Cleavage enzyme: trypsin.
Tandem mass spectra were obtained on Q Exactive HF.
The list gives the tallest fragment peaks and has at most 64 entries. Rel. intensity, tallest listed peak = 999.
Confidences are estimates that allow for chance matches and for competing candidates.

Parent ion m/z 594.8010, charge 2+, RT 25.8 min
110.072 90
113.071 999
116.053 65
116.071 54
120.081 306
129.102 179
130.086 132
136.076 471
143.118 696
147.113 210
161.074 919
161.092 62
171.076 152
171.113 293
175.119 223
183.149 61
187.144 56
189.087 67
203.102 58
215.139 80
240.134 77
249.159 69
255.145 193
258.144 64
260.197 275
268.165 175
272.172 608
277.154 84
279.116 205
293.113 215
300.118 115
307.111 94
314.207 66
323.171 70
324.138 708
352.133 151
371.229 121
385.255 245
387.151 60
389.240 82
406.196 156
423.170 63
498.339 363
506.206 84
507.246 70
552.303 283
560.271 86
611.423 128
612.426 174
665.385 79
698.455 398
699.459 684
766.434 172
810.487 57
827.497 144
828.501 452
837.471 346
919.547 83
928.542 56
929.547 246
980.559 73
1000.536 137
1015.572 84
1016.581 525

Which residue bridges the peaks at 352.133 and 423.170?
The residue mass of alanine (A) is 71.037, which matches the gap of 71.037.

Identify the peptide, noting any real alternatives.
[Carbamidomethyl]-MYATIYELK
Certainty: 85%
Other possibilities: anything else (prob. 15%)

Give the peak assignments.
161.074 (a1), 324.138 (a2), 136.076 (immonium Y), 837.471 (y7), 552.303 (y4), 260.197 (y2), 147.113 (y1), 129.102 (y1-H2O), 766.434 (y6), 406.196 (internal IYE), 352.133 (b2), 1000.536 (y8), 130.086 (y1-NH3), 371.229 (y3-H2O), 506.206 (b4-H2O), 389.240 (y3), 665.385 (y5), 507.246 (internal TIYE), 423.170 (b3)

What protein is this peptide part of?
Neutrophil gelatinase-associated lipocalin (LCN2, P80188), residues 71 to 79.

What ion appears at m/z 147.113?
The peak at m/z 147.113 comes from y1, that is, the last residue (K), charge 1+.

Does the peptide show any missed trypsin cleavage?
None present.